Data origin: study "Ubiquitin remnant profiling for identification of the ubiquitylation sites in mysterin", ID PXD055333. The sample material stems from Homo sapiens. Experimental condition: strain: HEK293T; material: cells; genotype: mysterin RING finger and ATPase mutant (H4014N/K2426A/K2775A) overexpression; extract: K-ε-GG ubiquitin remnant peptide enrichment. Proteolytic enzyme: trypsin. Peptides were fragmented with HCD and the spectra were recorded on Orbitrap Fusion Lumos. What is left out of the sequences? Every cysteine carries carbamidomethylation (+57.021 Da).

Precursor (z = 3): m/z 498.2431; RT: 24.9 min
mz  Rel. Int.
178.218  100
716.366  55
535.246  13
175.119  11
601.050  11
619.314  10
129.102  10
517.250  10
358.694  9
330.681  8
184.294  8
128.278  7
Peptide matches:
1) KADGYNQPDSK[GG]R | 90%
Mods: a diglycine remnant of ubiquitin on K11 | Molecular formula: C61H97N21O23 | Theoretical neutral mass: 1491.7066 Da | Backbone bonds with an ion: 4 of 11 | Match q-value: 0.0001
Peak identities: {"175.119": "y1", "535.246": "b5", "619.314": "y4", "716.366": "y5"}